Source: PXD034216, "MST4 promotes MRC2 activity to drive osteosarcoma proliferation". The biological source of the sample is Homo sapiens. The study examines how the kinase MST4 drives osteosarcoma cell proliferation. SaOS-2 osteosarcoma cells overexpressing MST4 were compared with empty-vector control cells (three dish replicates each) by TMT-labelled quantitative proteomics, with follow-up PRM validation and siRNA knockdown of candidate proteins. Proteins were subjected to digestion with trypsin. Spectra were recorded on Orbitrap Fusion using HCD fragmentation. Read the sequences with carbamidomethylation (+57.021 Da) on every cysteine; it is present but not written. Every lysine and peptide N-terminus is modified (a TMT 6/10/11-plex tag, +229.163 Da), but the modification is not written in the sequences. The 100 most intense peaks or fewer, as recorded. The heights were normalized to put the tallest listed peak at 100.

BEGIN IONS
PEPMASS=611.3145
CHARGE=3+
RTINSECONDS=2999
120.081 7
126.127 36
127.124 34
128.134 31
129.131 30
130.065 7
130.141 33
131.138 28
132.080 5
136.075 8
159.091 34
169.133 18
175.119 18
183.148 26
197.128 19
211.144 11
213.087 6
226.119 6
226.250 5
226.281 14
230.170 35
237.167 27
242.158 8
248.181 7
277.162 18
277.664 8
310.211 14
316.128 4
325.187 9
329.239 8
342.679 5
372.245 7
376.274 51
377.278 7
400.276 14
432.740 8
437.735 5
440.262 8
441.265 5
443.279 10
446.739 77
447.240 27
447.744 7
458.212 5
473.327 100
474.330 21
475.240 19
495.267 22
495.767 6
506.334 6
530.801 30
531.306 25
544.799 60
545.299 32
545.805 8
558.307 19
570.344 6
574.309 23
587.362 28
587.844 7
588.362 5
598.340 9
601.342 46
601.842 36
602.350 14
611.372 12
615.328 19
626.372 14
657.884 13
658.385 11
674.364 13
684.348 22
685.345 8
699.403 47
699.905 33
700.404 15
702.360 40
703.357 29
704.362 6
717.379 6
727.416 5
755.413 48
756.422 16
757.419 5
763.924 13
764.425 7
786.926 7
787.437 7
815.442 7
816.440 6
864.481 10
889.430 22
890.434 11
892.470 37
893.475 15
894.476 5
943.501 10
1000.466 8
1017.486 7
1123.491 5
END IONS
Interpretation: AAADGSLQWEVGGWR
Confidence: confident
Monoisotopic mass: 1830.9216 Da; Precursor mass error: +0.0 ppm; Share of listed intensity explained: 32%; Cleavages seen: 10 of 14; From protein: RUS family member 1 (RUSF1, Q96GQ5); Protein's organism: Homo sapiens; Observed mass: 1830.922 Da
Marked peaks:
126.127	reporter ion
127.124	reporter ion
128.134	reporter ion
129.131	reporter ion
130.141	reporter ion
131.138	reporter ion
159.091	imm. W
175.119	y1+
230.170	intact tag
372.245	b2+
443.279	b3+
458.212	y4-NH3+
475.240	y4+
558.307	b4+
574.309	y5+
615.328	b5+
674.364	a6+
684.348	b6-H2O+
685.345	b6-H2O+ M+1
702.360	b6+
703.357	b6+ M+1
704.362	b6+ M+2
815.442	b7+
816.440	b7+ M+1
889.430	y7+
890.434	y7+ M+1
943.501	b8+
1000.466	y8-NH3+
1017.486	y8+